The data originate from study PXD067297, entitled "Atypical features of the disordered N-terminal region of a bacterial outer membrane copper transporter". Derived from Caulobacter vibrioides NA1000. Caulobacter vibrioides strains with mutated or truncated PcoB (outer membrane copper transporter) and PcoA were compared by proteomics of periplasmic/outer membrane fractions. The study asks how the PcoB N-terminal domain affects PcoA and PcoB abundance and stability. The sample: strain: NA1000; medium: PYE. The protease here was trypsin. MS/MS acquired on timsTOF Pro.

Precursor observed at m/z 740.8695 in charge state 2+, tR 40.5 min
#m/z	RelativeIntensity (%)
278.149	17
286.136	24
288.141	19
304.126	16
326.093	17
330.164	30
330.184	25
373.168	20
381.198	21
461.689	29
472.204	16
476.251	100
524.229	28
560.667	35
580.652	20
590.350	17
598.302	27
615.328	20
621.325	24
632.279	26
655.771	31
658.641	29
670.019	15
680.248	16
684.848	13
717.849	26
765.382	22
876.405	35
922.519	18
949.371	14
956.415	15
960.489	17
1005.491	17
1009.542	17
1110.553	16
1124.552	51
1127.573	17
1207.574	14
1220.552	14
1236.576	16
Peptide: GEVADSSFVIPTMK (favoured)
Ion assignments: 278.149 y2 | 286.136 b3 | 373.168 internal VADS | 472.204 b5 | 476.251 y4 | 598.302 y11^2 | 922.519 y8 | 1005.491 b10 | 1009.542 y9 | 1124.552 y10